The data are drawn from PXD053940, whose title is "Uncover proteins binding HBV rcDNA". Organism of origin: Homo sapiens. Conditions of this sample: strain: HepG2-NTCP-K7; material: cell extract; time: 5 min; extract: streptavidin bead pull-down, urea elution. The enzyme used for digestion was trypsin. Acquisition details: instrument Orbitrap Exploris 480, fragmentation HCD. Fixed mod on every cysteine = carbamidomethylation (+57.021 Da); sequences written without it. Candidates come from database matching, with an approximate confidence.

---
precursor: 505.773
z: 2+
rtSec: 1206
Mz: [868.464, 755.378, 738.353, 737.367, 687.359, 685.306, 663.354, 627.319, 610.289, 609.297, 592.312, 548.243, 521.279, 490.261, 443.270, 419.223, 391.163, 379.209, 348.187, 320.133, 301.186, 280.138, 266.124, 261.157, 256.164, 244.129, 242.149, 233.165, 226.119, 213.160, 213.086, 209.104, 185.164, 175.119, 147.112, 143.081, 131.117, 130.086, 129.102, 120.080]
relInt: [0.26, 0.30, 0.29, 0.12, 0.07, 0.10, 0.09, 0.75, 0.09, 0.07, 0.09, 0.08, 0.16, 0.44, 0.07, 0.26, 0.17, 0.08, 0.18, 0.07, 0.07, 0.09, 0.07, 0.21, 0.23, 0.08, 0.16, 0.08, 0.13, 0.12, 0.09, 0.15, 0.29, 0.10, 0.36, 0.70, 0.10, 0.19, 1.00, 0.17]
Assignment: [Carbamyl]-VLQHAASNK (90%)
PTMs: carbamylation on the N-terminus
Elemental formula: C42H71N15O14
Calculated mass: 1009.5305 Da
Bond coverage: 8 of 8
Protein match: Ras GTPase-activating-like protein IQGAP2 (IQGAP2, Q13576)
Organism: Homo sapiens
Assignments: 147.112 -> y1, 261.157 -> y2, 348.187 -> y3, 419.223 -> y4, 490.261 -> y5, 627.319 -> y6, 755.378 -> y7, 868.464 -> y8, 143.081 -> b1, 256.164 -> b2, 521.279 -> b4, 592.312 -> b5, 663.354 -> b6, 129.102 -> y1-18, 130.086 -> y1-17, 244.129 -> y2-17, 610.289 -> y6-17, 737.367 -> y7-18, 738.353 -> y7-17, 209.104 -> int HA, 242.149 -> int LQ, 266.124 -> int QH, 280.138 -> int HAA, 379.209 -> int LQH